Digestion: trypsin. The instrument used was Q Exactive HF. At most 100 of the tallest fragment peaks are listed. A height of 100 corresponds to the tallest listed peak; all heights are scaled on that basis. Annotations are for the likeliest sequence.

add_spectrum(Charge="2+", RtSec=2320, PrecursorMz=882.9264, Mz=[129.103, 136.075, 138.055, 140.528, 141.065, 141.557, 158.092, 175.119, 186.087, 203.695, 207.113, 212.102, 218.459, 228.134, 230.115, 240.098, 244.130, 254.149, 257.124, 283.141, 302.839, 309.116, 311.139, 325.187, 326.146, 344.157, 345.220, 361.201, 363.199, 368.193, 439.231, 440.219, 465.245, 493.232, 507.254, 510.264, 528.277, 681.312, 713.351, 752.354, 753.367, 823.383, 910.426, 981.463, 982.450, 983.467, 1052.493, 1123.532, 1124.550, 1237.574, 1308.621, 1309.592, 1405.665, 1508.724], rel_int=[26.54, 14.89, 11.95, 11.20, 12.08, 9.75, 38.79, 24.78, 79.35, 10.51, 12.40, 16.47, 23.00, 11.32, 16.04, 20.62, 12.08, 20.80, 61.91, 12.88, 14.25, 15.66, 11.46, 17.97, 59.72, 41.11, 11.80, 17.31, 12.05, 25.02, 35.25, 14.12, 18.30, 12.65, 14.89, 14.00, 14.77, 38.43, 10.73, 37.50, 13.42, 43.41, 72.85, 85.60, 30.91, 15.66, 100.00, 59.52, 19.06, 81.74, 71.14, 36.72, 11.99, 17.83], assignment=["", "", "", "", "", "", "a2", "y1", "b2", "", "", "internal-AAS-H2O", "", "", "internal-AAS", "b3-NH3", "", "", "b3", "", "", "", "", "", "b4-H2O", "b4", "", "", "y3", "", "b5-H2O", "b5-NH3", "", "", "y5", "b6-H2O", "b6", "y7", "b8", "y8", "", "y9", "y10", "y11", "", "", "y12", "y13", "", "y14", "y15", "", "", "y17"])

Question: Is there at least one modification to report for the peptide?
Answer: Modifications to report: none.

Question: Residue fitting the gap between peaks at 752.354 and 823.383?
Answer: Observed difference: 71.029. Matching residue: alanine (A). Residue mass: 71.037.

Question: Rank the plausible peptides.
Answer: NAASLANAAASAASSGSSTR
Reliability: near certain
Could also be: nothing close

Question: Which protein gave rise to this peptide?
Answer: Neutral protease 2 homolog AFUA_4G13750 (AFUA_4G13750, Q4WQR6, Aspergillus fumigatus), residues 192 to 211.